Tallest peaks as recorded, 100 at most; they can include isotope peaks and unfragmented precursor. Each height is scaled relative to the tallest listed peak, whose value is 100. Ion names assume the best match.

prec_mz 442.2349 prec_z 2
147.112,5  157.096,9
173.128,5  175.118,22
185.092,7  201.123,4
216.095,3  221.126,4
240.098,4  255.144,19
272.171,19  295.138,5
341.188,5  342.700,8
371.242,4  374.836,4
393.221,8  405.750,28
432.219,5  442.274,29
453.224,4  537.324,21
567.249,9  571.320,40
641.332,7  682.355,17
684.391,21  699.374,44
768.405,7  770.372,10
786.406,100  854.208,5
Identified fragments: 157.096 a_2, 175.118 y_1, 185.092 b_2, 216.095 int SQ, 255.144 y_2-17, 272.171 y_2, 295.138 b_3-18, 341.188 y_6-18^2, 371.242 y_3, 571.320 y_5, 682.355 y_6-17, 699.374 y_6, 768.405 y_7-18, 786.406 y_7
Best hit: PSQEAVPR (confident)
Modifications: none
Residues the ladder does not order: E4-A5

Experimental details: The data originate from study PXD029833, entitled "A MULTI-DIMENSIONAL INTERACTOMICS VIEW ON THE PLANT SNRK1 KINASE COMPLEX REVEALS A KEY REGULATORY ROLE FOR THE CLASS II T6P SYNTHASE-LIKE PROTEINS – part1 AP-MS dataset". This one is from Arabidopsis thaliana. Digestion protease: trypsin.